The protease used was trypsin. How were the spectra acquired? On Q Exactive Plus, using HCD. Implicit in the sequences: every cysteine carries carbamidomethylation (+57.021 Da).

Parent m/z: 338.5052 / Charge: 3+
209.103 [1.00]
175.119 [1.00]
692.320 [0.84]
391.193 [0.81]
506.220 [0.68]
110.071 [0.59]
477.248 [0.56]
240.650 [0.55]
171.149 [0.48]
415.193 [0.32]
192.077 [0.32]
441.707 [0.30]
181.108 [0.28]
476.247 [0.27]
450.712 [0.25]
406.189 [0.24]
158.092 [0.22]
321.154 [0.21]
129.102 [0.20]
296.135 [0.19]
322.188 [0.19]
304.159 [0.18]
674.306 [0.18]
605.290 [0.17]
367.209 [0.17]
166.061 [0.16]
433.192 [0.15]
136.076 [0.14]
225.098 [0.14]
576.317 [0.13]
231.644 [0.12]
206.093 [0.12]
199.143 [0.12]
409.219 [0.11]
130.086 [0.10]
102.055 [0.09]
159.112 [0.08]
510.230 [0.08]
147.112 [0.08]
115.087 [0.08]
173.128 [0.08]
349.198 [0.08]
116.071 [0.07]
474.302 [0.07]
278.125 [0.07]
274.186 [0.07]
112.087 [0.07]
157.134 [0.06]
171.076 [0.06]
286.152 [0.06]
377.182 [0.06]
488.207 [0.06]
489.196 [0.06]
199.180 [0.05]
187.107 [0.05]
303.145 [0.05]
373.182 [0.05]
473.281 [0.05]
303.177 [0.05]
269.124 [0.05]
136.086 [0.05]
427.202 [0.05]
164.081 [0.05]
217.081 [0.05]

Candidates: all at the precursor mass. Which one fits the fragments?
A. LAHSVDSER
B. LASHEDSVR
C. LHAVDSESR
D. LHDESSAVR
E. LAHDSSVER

Answer: A

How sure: high, 99%
Fragment assignments: immonium E 102.055 | immonium H 110.071 | immonium R-NH3 112.087 | a2 157.134 | y1-NH3 158.092 | internal-SV-CO 159.112 | y1 175.119 | internal-AH-CO 181.108 | internal-SV 187.107 | internal-AH 209.103 | internal-SE 217.081 | internal-HS 225.098 | internal-AHS-H2O 278.125 | y2-H2O 286.152 | internal-AHS 296.135 | y5²⁺ 303.145 | y2 304.159 | b3 322.188 | y3-H2O 373.182 | y3 391.193 | y7-H2O²⁺ 406.189 | b4 409.219 | y7²⁺ 415.193 | y8-H2O²⁺ 441.707 | y8²⁺ 450.712 | y4-H2O 488.207 | y4-NH3 489.196 | y4 506.220 | y5 605.290 | y6-H2O 674.306 | y6 692.320